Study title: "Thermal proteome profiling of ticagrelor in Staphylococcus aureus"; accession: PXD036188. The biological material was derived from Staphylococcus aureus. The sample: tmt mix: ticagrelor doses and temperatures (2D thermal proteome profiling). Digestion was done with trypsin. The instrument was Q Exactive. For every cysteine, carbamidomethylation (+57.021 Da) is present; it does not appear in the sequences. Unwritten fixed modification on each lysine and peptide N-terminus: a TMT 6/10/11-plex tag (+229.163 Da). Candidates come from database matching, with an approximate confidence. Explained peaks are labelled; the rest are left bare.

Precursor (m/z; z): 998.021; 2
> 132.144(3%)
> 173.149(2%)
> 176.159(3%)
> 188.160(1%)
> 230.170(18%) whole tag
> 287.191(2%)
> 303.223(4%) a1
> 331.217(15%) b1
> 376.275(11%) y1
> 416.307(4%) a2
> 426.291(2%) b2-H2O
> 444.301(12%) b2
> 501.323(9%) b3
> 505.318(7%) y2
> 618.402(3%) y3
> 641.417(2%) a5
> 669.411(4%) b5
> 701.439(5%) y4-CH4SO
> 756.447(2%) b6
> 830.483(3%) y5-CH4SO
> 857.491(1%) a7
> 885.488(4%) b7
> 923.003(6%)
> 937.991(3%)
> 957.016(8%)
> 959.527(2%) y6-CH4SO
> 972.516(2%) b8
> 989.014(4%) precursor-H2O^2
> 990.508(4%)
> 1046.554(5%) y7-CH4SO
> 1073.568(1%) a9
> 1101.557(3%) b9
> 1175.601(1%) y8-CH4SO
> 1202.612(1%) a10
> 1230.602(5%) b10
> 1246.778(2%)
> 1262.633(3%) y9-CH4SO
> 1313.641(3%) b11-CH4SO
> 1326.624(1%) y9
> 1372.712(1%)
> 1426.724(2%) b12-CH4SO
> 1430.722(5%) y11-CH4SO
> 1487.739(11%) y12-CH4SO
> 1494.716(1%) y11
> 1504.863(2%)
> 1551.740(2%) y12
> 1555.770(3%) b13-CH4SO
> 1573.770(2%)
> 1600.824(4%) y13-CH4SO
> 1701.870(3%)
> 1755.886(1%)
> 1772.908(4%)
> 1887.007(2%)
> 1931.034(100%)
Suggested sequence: TIGPASESEEM(+15.99)IEK (confident)
Mods: oxidation on M11 | Molecular formula: C79[13C]8H145N17[15N]2O31S | Share of listed intensity explained: 53% | Backbone bonds with an ion: 12 of 13 | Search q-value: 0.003 | Source protein: Pyruvate kinase (pyk, Q99TG5) | Residues: 9-22 | Species: Staphylococcus aureus | Order not shown by the fragments: P4-A5